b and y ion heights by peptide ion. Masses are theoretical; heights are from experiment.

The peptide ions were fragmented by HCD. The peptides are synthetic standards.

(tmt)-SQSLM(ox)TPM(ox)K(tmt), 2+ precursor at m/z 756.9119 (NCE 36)
* 1196.622 | 0.034 "y8+"
* 981.531 | 0.034 "y6+"
* 893.460 | 0.414 "b6+"
* 868.447 | 0.052 "y5+"
* 792.412 | 0.379 "b5+"
* 721.412 | 0.224 "y4+"
* 645.377 | 0.914 "b4+"
* 620.364 | 1.000 "y3+"
* 532.293 | 0.741 "b3+"
* 523.311 | 0.034 "y2+"
* 445.261 | 0.621 "b2+"
* 376.276 | 0.655 "y1+"
* 317.202 | 0.569 "b1+"

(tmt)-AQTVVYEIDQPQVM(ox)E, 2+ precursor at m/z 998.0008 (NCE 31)
* 1601.837 | 0.010 "b12+"
* 1376.726 | 0.330 "b10+"
* 1248.667 | 0.300 "b9+"
* 1133.640 | 0.220 "b8+"
* 1020.556 | 0.540 "b7+"
* 891.514 | 0.310 "b6+"
* 728.450 | 0.750 "b5+"
* 629.382 | 0.470 "b4+"
* 619.276 | 1.000 "y5+"
* 530.314 | 0.140 "b3+"
* 522.223 | 0.030 "y4+"
* 429.266 | 0.080 "b2+"
* 394.164 | 0.350 "y3+"
* 301.207 | 0.040 "b1+"
* 295.096 | 0.430 "y2+"

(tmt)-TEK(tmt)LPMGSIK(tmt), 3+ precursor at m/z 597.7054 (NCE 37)
* 1302.749 | 0.030 "b8+"
* 1158.696 | 0.020 "b6+"
* 974.591 | 0.130 "y7+"
* 930.602 | 0.120 "b4+"
* 861.507 | 1.000 "y6+"
* 764.454 | 0.200 "y5+"
* 730.949 | 0.130 "y9++"
* 708.420 | 0.270 "b9++"
* 666.428 | 0.160 "y8++"
* 651.878 | 0.270 "b8++"
* 633.413 | 0.510 "y4+"
* 608.362 | 0.140 "b7++"
* 579.852 | 0.250 "b6++"
* 576.392 | 0.120 "y3+"
* 514.331 | 0.110 "b5++"
* 489.360 | 0.130 "y2+"
* 465.805 | 0.790 "b4++"
* 460.260 | 0.170 "b2+"
* 431.257 | 0.070 "y6++"
* 409.263 | 0.530 "b3++"
* 376.276 | 0.740 "y1+"
* 331.218 | 0.100 "b1+"

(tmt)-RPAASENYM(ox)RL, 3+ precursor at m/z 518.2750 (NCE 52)
* 955.516 | 0.190 "b7+"
* 841.473 | 0.210 "b6+"
* 712.430 | 0.080 "b5+"
* 625.398 | 0.070 "b4+"
* 559.793 | 0.060 "b8++"
* 554.361 | 0.070 "b3+"
* 483.324 | 0.020 "b2+"
* 478.262 | 0.990 "b7++"
* 421.240 | 1.000 "b6++"
* 386.271 | 0.300 "b1+"
* 356.719 | 0.330 "b5++"
* 313.203 | 0.120 "b4++"
* 288.203 | 0.250 "y2+"
* 277.684 | 0.130 "b3++"
* 242.166 | 0.090 "b2++"
* 193.639 | 0.140 "b1++"
* 132.102 | 0.060 "y1+"

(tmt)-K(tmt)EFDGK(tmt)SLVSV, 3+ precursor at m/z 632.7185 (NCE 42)
* 1309.720 | 0.020 "y10+"
* 1180.677 | 0.030 "y9+"
* 1035.588 | 0.030 "b5+"
* 1033.609 | 0.030 "y8+"
* 978.566 | 0.130 "b4+"
* 918.582 | 0.160 "y7+"
* 863.539 | 0.020 "b3+"
* 846.519 | 0.020 "b9++"
* 796.984 | 0.080 "b8++"
* 740.442 | 0.130 "b7++"
* 716.471 | 0.050 "b2+"
* 696.926 | 0.110 "b6++"
* 587.428 | 0.120 "b1+"
* 518.297 | 0.050 "b5++"
* 489.787 | 1.000 "b4++"
* 432.273 | 0.070 "b3++"
* 358.739 | 0.360 "b2++"
* 304.187 | 0.020 "y3+"
* 294.218 | 0.110 "b1++"
* 205.118 | 0.250 "y2+"
* 118.086 | 0.080 "y1+"

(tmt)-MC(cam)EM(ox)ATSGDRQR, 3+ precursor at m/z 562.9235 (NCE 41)
* 890.444 | 0.030 "y8+"
* 819.407 | 0.040 "y7+"
* 797.319 | 0.090 "b4+"
* 718.359 | 0.090 "y6+"
* 650.284 | 1.000 "b3+"
* 631.327 | 0.030 "y5+"
* 521.241 | 0.620 "b2+"
* 459.279 | 0.200 "y3+"
* 445.726 | 0.140 "y8++"
* 410.207 | 0.070 "y7++"
* 361.211 | 0.350 "b1+"
* 359.683 | 0.190 "y6++"
* 316.167 | 0.120 "y5++"
* 303.178 | 0.210 "y2+"
* 287.656 | 0.040 "y4++"
* 230.143 | 0.560 "y3++"
* 175.119 | 0.350 "y1+"

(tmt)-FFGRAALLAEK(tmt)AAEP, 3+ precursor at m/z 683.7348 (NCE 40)
* 1305.752 | 0.329 "b10+"
* 1176.709 | 0.127 "b9+"
* 1105.672 | 0.114 "b8+"
* 1057.609 | 0.127 "y8+"
* 992.588 | 0.139 "b7+"
* 967.567 | 0.114 "b14++"
* 944.525 | 0.304 "y7+"
* 903.046 | 0.152 "b13++"
* 879.504 | 0.152 "b6+"
* 873.488 | 0.139 "y6+"
* 867.527 | 0.342 "b12++"
* 836.983 | 0.101 "y14++"
* 832.008 | 0.392 "b11++"
* 763.449 | 0.089 "y13++"
* 744.445 | 0.278 "y5+"
* 737.430 | 0.076 "b4+"
* 653.379 | 0.608 "b10++"
* 588.858 | 0.228 "b9++"
* 581.328 | 0.152 "b3+"
* 553.340 | 0.354 "b8++"
* 524.307 | 0.582 "b2+"
* 496.798 | 0.354 "b7++"
* 440.256 | 0.228 "b6++"
* 404.737 | 0.063 "b5++"
* 377.239 | 0.810 "b1+"
* 369.218 | 0.519 "b4++"
* 116.071 | 1.000 "y1+"

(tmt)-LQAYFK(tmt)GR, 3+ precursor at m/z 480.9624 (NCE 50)
* 970.567 | 0.030 "y6+"
* 899.530 | 0.020 "y5+"
* 852.482 | 0.030 "b5+"
* 736.467 | 0.030 "y4+"
* 705.413 | 0.140 "b4+"
* 542.350 | 0.430 "b3+"
* 471.313 | 1.000 "b2+"
* 343.254 | 0.730 "b1+"
* 295.203 | 0.010 "y3++"
* 232.140 | 0.170 "y2+"
* 175.119 | 0.550 "y1+"

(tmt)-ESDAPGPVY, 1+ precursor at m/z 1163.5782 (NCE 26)
* 982.504 | 0.500 "b8+"
* 883.436 | 0.030 "b7+"
* 805.373 | 0.010 "y8+"
* 786.383 | 0.210 "b6+"
* 729.362 | 0.110 "b5+"
* 632.309 | 1.000 "b4+"
* 603.314 | 0.090 "y6+"
* 561.272 | 0.750 "b3+"
* 532.277 | 0.300 "y5+"
* 446.245 | 0.040 "b2+"
* 435.224 | 0.010 "y4+"
* 378.202 | 0.030 "y3+"
* 359.213 | 0.060 "b1+"

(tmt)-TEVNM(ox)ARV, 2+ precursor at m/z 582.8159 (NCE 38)
* 891.444 | 0.110 "b6+"
* 834.414 | 0.090 "y7+"
* 820.407 | 0.140 "b5+"
* 705.371 | 0.140 "y6+"
* 673.372 | 1.000 "b4+"
* 606.303 | 0.080 "y5+"
* 559.329 | 0.730 "b3+"
* 524.276 | 0.350 "b7++"
* 460.260 | 0.840 "b2+"
* 345.224 | 0.370 "y3+"
* 331.218 | 0.370 "b1+"
* 274.187 | 0.150 "y2+"
* 118.086 | 0.070 "y1+"

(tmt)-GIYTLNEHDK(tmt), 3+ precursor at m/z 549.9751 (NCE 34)
* 1085.579 | 0.010 "y7+"
* 1020.556 | 0.230 "b7+"
* 984.531 | 0.020 "y6+"
* 891.514 | 0.220 "b6+"
* 871.447 | 0.100 "y5+"
* 777.471 | 0.260 "b5+"
* 757.404 | 0.130 "y4+"
* 664.387 | 0.590 "b4+"
* 636.825 | 0.100 "b9++"
* 628.362 | 0.460 "y3+"
* 624.825 | 0.030 "y8++"
* 579.311 | 0.110 "b8++"
* 563.339 | 0.310 "b3+"
* 543.293 | 0.030 "y7++"
* 492.769 | 0.060 "y6++"
* 491.303 | 1.000 "y2+"
* 436.227 | 0.190 "y5++"
* 400.276 | 0.180 "b2+"
* 379.206 | 0.110 "y4++"
* 376.276 | 0.570 "y1+"
* 314.684 | 0.780 "y3++"
* 287.192 | 0.030 "b1+"

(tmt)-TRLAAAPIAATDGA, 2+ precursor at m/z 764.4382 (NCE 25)
* 1266.773 | 0.010 "b11+"
* 1165.725 | 0.040 "b10+"
* 1094.688 | 0.030 "b9+"
* 1023.651 | 0.040 "b8+"
* 813.514 | 0.080 "b6+"
* 786.399 | 0.020 "y9+"
* 719.914 | 0.160 "b13++"
* 715.362 | 0.080 "y8+"
* 691.404 | 1.000 "b12++"
* 633.890 | 0.230 "b11++"
* 583.366 | 0.140 "b10++"
* 547.848 | 0.080 "b9++"
* 512.329 | 0.040 "b8++"
* 505.225 | 0.020 "y6+"
* 434.188 | 0.030 "y5+"
* 363.151 | 0.040 "y4+"
* 262.103 | 0.030 "y3+"